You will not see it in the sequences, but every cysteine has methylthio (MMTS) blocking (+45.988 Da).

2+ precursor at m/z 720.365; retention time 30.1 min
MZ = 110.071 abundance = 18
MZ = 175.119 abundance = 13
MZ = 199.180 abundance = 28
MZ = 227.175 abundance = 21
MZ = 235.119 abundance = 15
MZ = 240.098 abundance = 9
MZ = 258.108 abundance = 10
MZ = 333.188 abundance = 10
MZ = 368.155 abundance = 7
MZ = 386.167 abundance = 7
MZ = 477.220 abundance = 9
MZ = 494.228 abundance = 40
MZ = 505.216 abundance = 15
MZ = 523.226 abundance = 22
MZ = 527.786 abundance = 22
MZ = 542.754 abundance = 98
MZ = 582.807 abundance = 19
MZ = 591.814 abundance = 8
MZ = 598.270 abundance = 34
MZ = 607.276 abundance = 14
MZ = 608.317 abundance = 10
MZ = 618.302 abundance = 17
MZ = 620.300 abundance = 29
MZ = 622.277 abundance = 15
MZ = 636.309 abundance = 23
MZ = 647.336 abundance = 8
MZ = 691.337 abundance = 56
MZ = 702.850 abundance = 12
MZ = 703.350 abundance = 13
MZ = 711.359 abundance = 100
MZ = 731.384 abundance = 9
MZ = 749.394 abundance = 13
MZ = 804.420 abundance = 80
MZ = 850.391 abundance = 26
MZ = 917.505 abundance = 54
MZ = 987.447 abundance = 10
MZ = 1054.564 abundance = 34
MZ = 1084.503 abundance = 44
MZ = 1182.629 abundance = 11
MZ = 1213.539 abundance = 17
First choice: EQQHLLASAETGR
Estimated confidence: firm
Modified residues: none; Theoretical neutral mass: 1438.7165 Da; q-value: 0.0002; Order not shown by the fragments: E1-Q2, S8-E10, T11-G12
Peaks accounted for: p-H2O^2+ 711.359; y8 804.420; y7 691.337; y9 917.505; y10 1054.564; y6 620.300; int LL-CO 199.180; b5 636.309; y10^2+ 527.786; b4 523.226; int LL 227.175; y11-H2O^2+ 582.807; imm(H) 110.071; b5-H2O 618.302; b4-H2O 505.216; b6 749.394; y1 175.119; y11 1182.629; a5 608.317; b2 258.108; y3 333.188; b2-H2O 240.098; b6-H2O 731.384; y12-NH3^2+ 647.336; y11^2+ 591.814; b3-H2O 368.155; b3 386.167

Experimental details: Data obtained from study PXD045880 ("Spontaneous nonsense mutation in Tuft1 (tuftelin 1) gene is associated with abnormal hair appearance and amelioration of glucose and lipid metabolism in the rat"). Sample species: Rattus norvegicus. Recorded for this sample: strain: BXH6 recombinant inbred; material: liver; genotype: wild type. Digestion: trypsin. The spectra come from Orbitrap Exploris 480, and fragmentation was by HCD.